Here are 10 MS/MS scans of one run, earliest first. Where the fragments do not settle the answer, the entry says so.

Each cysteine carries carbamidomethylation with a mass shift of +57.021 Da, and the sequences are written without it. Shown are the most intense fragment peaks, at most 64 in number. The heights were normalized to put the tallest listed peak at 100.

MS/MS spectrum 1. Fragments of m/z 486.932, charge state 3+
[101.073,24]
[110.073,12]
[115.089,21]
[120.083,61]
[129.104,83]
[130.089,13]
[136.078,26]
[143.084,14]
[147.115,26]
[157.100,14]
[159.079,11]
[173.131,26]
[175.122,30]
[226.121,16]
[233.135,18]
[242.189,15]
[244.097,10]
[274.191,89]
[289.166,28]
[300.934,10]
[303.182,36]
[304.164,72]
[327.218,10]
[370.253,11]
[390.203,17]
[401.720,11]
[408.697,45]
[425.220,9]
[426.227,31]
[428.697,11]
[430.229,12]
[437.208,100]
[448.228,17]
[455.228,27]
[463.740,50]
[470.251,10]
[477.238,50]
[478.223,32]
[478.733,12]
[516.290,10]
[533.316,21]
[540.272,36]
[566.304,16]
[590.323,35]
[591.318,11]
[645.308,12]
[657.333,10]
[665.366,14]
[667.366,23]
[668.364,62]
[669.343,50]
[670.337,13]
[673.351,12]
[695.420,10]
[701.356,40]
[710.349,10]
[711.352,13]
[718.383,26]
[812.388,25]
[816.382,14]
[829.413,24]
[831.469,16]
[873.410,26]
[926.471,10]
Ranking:
1) LKQYPQ(-nh3)QLSGGEK [likely, 70%]
2) LKQYPQQ(-nh3)LSGGEK [unlikely, 5%]
Neutral mass: 1457.774 Da
Annotation for the leading candidate:
101.073: Q immonium
129.104: y(1)-H2O+
130.089: y(1)-NH3+
136.078: Y immonium
147.115: y(1)+
242.189: b(2)+
244.097: internal-GGE
370.253: b(3)+
390.203: y(4)+
426.227: b(7)-H2O++
455.228: y(9)-NH3++
463.740: y(9)++
477.238: y(5)+
516.290: b(4)-NH3+
533.316: b(4)+
590.323: y(6)+
673.351: y(12)++
701.356: y(7)-NH3+
718.383: y(7)+
812.388: y(8)-NH3+
829.413: y(8)+
926.471: y(9)+

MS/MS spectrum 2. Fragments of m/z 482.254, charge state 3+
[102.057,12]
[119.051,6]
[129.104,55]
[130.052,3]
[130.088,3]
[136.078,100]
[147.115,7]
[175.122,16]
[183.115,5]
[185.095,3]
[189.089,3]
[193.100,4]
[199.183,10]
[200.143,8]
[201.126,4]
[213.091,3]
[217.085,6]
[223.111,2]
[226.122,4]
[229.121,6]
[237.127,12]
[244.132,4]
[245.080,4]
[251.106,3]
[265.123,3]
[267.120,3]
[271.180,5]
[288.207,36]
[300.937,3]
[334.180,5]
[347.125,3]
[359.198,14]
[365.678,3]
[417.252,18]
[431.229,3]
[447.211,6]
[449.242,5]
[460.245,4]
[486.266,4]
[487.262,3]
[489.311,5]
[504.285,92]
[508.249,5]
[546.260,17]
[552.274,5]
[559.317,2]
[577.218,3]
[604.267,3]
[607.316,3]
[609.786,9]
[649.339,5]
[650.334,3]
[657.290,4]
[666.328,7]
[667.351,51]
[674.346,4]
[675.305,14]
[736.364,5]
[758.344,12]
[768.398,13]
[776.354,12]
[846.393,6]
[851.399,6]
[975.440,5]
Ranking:
1) ILDKEGN(deam)DVTPDK [probable, 85%]
Molecular formula: C61H101N15O25
Cleavages seen: 10 of 12
Organism: Brochothrix thermosphacta
Neutral mass: 1443.740 Da
Order not fixed by the main ion series: G6-N7, P11-D12
Annotation:
102.057: E immonium
129.104: y(1)-H2O+
130.088: y(1)-NH3+
147.115: y(1)+
199.183: a(2)+
244.132: y(2)-H2O+
359.198: y(3)+
460.245: y(4)+
552.274: y(10)++
559.317: y(5)+
609.786: y(11)++
666.328: y(12)++
674.346: y(6)+
846.393: y(8)+
975.440: y(9)+

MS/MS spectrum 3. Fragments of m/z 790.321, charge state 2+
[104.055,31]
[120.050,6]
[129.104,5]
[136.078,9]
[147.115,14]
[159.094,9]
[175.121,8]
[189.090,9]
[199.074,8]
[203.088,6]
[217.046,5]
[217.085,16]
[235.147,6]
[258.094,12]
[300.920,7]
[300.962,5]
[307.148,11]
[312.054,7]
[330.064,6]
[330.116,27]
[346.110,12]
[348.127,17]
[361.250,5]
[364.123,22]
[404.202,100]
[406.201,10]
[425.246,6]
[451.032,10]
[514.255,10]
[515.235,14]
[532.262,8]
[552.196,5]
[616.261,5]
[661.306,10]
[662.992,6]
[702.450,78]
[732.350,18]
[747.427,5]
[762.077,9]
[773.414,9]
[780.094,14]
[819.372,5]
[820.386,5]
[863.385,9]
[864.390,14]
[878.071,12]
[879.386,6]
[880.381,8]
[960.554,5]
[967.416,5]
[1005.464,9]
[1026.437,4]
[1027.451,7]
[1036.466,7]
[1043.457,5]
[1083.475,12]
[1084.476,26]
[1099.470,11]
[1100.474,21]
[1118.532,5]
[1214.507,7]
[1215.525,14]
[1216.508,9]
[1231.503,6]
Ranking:
1) DTM(ox)MGYMAEQPCK at M+2 [probable, 85%]
2) DTMM(ox)GYMAEQPCK at M+2 [unlikely, 10%]
Molecular formula: C63H100N16O23S4
Cleavages seen: 10 of 12
Organism: Brochothrix thermosphacta
Neutral mass: 1578.627 Da (M+2 peak)
Order not fixed by the main ion series: D1-T2, G5-Y6
Annotation for the leading candidate:
104.055: M immonium
129.104: y(1)-H2O+
136.078: Y immonium
147.115: y(1)+
189.090: a(2)+
199.074: b(2)-H2O+
217.085: b(2)+
307.148: y(2)+
346.110: b(3)-H2O+
364.123: b(3)+
404.202: y(3)+
514.255: y(4)-H2O+
515.235: y(4)-NH3+
532.262: y(4)+
661.306: y(5)+
732.350: y(6)+
863.385: y(7)+
864.390: y(7)+ isotope
1083.475: y(9)+
1084.476: y(9)+ isotope
1214.507: y(10)+

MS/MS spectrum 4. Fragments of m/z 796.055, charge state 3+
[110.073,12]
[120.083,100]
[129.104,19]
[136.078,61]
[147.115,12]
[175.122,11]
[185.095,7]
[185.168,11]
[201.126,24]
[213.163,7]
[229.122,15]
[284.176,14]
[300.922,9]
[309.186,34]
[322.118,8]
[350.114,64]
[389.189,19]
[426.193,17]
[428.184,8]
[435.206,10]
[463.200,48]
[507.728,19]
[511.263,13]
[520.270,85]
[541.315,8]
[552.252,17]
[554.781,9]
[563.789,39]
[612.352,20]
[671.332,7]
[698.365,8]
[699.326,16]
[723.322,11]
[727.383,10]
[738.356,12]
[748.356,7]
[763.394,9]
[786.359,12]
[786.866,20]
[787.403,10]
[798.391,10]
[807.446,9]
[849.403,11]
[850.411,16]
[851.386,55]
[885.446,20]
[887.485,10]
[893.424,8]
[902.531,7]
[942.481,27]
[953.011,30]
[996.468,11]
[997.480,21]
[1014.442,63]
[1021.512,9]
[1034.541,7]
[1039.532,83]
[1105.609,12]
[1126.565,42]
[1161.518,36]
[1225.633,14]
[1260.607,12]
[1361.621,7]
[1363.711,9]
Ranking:
1) DN(-nh3)HIPYQYFVSPGGTDAGTVHK [likely, 70%]
Neutral mass: 2385.143 Da
Annotation:
110.073: H immonium
120.083: F immonium
129.104: y(1)-H2O+
136.078: Y immonium
147.115: y(1)+
185.095: internal-SP
201.126: internal-TV
284.176: y(2)+
322.118: a(3)+
350.114: b(3)+
389.189: internal-PYQ
426.193: b(7)++
428.184: internal-PGGTD
435.206: a(4)+
463.200: b(4)+
507.728: b(8)++
511.263: y(11)-H2O++
520.270: y(11)++
541.315: y(5)+
552.252: internal-PYQY
554.781: y(12)-H2O++
563.789: y(12)++
612.352: y(6)+
699.326: internal-PYQYF
723.322: b(6)+
727.383: y(7)+
798.391: internal-PYQYFV
851.386: b(7)+
885.446: y(9)+
942.481: y(10)+
1014.442: b(8)+
1021.512: y(11)-H2O+
1039.532: y(11)+
1126.565: y(12)+
1161.518: b(9)+
1225.633: y(13)+

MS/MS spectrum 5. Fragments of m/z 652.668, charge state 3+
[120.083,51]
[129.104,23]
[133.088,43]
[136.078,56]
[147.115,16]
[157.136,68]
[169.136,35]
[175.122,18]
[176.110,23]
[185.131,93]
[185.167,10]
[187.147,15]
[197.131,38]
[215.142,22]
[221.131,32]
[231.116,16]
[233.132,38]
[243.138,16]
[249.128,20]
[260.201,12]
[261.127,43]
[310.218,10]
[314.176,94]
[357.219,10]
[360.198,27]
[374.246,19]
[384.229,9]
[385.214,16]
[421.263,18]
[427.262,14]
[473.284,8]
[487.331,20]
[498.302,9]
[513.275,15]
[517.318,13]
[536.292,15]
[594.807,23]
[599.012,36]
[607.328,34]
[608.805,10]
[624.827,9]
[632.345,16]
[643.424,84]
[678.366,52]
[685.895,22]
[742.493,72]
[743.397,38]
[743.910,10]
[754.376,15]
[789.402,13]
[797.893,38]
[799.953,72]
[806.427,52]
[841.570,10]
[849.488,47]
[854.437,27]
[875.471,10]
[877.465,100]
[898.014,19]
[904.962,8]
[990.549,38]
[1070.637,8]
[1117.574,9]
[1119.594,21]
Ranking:
1) FTLSCVMEIDKN(deam)GSVVR [probable, 95%]
Molecular formula: C83H138N22O28S2
Cleavages seen: 9 of 16
Organism: Brochothrix thermosphacta
Neutral mass: 1954.982 Da
Order not fixed by the main ion series: C5-V6, M7-I9, D10-K11, G13-V16
Annotation:
120.083: F immonium
175.122: y(1)+
221.131: a(2)+
231.116: b(2)-H2O+
249.128: b(2)+
517.318: y(5)+
624.827: y(11)++
632.345: y(6)+
754.376: y(13)++
797.893: y(14)++
854.437: y(15)++
875.471: y(8)+
904.962: y(16)++

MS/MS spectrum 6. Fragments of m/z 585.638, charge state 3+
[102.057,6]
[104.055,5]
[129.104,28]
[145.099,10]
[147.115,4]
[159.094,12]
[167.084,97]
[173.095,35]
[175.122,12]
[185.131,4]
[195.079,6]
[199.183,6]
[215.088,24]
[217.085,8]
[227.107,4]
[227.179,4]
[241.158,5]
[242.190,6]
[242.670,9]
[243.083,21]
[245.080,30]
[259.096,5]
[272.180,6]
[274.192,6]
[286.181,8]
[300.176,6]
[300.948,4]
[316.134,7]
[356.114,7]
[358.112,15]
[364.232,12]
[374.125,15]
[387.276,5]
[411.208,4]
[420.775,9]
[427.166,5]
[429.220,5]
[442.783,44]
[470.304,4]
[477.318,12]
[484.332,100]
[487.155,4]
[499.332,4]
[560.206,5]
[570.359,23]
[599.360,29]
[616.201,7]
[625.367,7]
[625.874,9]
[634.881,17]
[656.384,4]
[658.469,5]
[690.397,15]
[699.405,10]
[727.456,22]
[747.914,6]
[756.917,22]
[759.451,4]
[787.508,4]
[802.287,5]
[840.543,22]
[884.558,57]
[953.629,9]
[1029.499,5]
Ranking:
1) (pyro)-EMDEEWLLKDPIVR [likely, 75%]
Neutral mass: 1753.892 Da
Annotation:
102.057: E immonium
104.055: M immonium
159.094: W immonium
175.122: y(1)+
199.183: internal-LL-CO
215.088: a(2)+
217.085: internal-DE-CO
227.179: internal-LL
242.190: internal-LK
242.670: y(4)++
243.083: b(2)+
245.080: internal-DE
259.096: internal-EE
272.180: internal-WL-CO
274.192: y(2)+
300.176: internal-WL
316.134: internal-EW
356.114: internal-DEE-H2O
358.112: b(3)+
364.232: y(6)++
374.125: internal-DEE
387.276: y(3)+
411.208: internal-EWL-H2O
420.775: y(7)++
429.220: internal-EWL
470.304: internal-LLKD
477.318: y(8)++
484.332: y(4)+
487.155: b(4)+
560.206: internal-DEEW
570.359: y(9)++
599.360: y(5)+
616.201: b(5)+
625.874: y(10)-H2O++
634.881: y(10)++
690.397: y(11)-H2O++
699.405: y(11)++
727.456: y(6)+
747.914: y(12)-H2O++
756.917: y(12)++
802.287: b(6)+
840.543: y(7)+
953.629: y(8)+

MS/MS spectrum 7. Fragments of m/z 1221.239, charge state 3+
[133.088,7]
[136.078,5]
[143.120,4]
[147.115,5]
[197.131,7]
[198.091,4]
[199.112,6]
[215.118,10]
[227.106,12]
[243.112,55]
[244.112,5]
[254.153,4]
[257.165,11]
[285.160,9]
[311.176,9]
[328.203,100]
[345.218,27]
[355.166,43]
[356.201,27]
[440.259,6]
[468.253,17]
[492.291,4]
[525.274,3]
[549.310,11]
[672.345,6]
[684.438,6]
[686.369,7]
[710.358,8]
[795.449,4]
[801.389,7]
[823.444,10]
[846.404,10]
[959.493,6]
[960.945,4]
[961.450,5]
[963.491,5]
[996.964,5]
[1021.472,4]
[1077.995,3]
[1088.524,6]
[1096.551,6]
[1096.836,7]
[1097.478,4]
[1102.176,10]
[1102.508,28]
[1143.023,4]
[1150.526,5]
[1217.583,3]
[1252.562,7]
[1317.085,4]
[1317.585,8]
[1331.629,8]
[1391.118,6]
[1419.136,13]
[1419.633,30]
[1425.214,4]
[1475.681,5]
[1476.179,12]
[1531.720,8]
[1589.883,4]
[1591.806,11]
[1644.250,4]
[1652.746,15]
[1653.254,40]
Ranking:
1) AGGGIPEQIGFEGYEYATCQSLNEEICHGFPTK at M+2 [probable, 95%]
Molecular formula: C160H235N41O54S2
Cleavages seen: 18 of 32
Neutral mass: 3660.695 Da (M+2 peak)
Order not fixed by the main ion series: A1-G4, P6-Q8, G10-F11, G13-E15, Y16-A17, T18-L22, P31-T32
Annotation:
136.078: Y immonium
147.115: y(1)+
215.118: a(4)+
243.112: b(4)+
285.160: internal-GGGI
328.203: a(5)+
345.218: y(3)+
355.166: internal-PEQ
356.201: b(5)+
468.253: internal-IPEQ
492.291: y(4)+
525.274: internal-PEQIG
549.310: y(5)+
672.345: internal-PEQIGF
686.369: y(6)+
710.358: b(8)+
795.449: a(9)+
823.444: b(9)+
846.404: y(7)+
959.493: y(8)+
960.945: y(16)++
961.450: y(16)++ isotope
1077.995: y(18)++
1088.524: y(9)+
1217.583: y(10)+
1252.562: y(21)++
1317.085: y(22)++
1317.585: y(22)++ isotope
1331.629: y(11)+
1419.136: y(24)++
1419.633: y(24)++ isotope
1475.681: y(25)++
1476.179: y(25)++ isotope
1644.250: y(28)-NH3++
1652.746: y(28)++
1653.254: y(28)++ isotope

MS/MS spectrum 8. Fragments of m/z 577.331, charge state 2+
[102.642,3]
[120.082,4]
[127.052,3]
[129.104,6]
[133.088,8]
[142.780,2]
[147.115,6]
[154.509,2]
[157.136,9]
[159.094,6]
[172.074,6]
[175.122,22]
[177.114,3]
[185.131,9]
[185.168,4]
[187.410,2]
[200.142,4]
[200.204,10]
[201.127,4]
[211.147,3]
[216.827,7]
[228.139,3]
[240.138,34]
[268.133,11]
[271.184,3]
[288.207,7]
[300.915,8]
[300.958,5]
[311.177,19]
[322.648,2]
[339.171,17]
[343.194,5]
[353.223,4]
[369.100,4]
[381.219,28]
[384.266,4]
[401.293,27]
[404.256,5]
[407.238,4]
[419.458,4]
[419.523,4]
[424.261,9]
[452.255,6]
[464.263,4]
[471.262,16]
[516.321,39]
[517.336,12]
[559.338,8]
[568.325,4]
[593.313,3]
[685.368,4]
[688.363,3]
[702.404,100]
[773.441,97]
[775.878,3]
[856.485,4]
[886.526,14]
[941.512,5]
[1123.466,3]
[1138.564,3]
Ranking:
1) D(-h2o)GILAWDLLR [probable, 85%]
Molecular formula: C54H84N14O14
Cleavages seen: 7 of 9
Organism: Brochothrix thermosphacta
Neutral mass: 1152.647 Da
Order not fixed by the main ion series: D1-I3
Annotation:
127.052: a(2)+
157.136: internal-LA-CO
159.094: W immonium
175.122: y(1)+
185.131: internal-LA
240.138: a(3)+
268.133: b(3)+
271.184: y(2)-NH3+
288.207: y(2)+
343.194: y(5)-NH3++
353.223: a(4)+
381.219: b(4)+
384.266: y(3)-NH3+
401.293: y(3)+
424.261: a(5)+
452.255: b(5)+
516.321: y(4)+
568.325: prec-H2O++
702.404: y(5)+
773.441: y(6)+
886.526: y(7)+

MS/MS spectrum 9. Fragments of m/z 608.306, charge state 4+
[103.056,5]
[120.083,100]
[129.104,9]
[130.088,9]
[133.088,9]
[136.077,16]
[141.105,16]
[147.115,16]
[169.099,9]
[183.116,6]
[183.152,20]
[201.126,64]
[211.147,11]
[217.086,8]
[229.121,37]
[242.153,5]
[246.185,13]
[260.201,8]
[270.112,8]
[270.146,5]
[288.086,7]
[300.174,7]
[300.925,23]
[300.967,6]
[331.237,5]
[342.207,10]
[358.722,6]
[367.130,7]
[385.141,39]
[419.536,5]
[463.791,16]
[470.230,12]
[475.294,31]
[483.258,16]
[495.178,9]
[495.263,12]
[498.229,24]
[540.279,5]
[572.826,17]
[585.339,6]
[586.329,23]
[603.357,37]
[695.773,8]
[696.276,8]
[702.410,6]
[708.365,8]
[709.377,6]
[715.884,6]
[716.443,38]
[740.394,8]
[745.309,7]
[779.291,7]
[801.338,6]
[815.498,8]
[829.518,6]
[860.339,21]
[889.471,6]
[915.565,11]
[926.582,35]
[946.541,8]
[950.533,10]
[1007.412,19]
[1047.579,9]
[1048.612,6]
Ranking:
1) DLLSEYDFPGDDIPIIQGSALK plus an aluminium ion in place of three protons (+23.958 Da), site not determined [probable, 90%]
Organism: Brochothrix thermosphacta
Neutral mass: 2429.195 Da
Annotation:
120.083: F immonium
129.104: y(1)-H2O+
130.088: y(1)-NH3+
136.077: Y immonium
147.115: y(1)+
183.152: internal-IP-CO
201.126: a(2)+
211.147: internal-IP
229.121: b(2)+
242.153: internal-IQ
260.201: y(2)+
270.112: internal-PGD
288.086: internal-GDD
331.237: y(3)+
342.207: b(3)+
358.722: y(7)++
385.141: internal-PGDD
463.791: y(9)++
475.294: y(5)+
498.229: internal-PGDDI
585.339: y(6)-H2O+
586.329: y(6)-NH3+
603.357: y(6)+
716.443: y(7)+
745.309: b(6)+
829.518: y(8)+
860.339: b(7)+
926.582: y(9)+
1007.412: b(8)+

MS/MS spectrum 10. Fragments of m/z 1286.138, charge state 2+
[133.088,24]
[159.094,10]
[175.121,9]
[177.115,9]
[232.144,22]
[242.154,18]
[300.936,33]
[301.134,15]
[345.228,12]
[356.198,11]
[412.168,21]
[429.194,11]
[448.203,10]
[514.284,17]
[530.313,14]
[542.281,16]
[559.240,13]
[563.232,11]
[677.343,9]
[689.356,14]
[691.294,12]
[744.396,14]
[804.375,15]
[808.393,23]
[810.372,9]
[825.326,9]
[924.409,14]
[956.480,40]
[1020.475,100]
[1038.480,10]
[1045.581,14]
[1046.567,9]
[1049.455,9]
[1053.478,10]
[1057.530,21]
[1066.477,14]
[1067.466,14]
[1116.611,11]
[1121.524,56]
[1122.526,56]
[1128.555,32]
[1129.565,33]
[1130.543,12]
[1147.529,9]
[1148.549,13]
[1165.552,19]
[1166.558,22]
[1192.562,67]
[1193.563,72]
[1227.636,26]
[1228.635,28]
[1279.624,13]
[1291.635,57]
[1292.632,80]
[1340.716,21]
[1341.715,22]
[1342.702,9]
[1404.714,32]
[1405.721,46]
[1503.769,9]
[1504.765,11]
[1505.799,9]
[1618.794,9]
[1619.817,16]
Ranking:
1) IQGGWFDFDVIVATPDMM(ox)GQIGR at M+2 [probable, 85%]
2) IQGGWFDFDVIVATPDM(ox)MGQIGR at M+2 [unlikely, 10%]
Molecular formula: C115H173N29O34S2
Cleavages seen: 18 of 22
Organism: Brochothrix thermosphacta
Neutral mass: 2570.261 Da (M+2 peak)
Order not fixed by the main ion series: I1-Q2, P15-D16, G19-Q20
Annotation for the leading candidate:
159.094: W immonium
175.121: y(1)+
232.144: y(2)+
242.154: b(2)+
301.134: internal-GGW
345.228: y(3)+
356.198: b(4)+
429.194: internal-QGGW
448.203: internal-GGWF
514.284: a(5)+
530.313: y(5)+
542.281: b(5)+
677.343: y(6)+
689.356: b(6)+
744.396: y(7)-CH4SO+
804.375: b(7)+
808.393: y(7)+
956.480: y(9)-CH4SO+
1020.475: y(9)+
1038.480: a(9)+
1049.455: b(9)-NH3+
1057.530: y(10)-CH4SO+
1066.477: b(9)+
1121.524: y(10)+
1122.526: y(10)+ isotope
1128.555: y(11)-CH4SO+
1129.565: y(11)-CH4SO+ isotope
1147.529: b(10)-H2O+
1165.552: b(10)+
1166.558: b(10)+ isotope
1192.562: y(11)+
1193.563: y(11)+ isotope
1227.636: y(12)-CH4SO+
1228.635: y(12)-CH4SO+ isotope
1291.635: y(12)+
1292.632: y(12)+ isotope
1340.716: y(13)-CH4SO+
1341.715: y(13)-CH4SO+ isotope
1404.714: y(13)+
1405.721: y(13)+ isotope
1503.769: y(14)+
1504.765: y(14)+ isotope
1618.794: y(15)+

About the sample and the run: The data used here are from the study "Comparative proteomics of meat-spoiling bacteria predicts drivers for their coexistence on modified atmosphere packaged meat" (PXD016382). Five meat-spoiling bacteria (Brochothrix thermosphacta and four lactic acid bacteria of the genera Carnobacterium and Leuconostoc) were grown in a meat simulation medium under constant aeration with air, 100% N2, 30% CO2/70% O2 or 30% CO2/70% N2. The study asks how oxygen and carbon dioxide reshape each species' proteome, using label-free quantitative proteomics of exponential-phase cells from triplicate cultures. Experimental condition: material: bacterial cells; medium: meat simulation medium; time: exponential growth phase. Proteolytic enzyme: trypsin. Fragmentation was carried out by HCD, with Q Exactive HF-X as the instrument.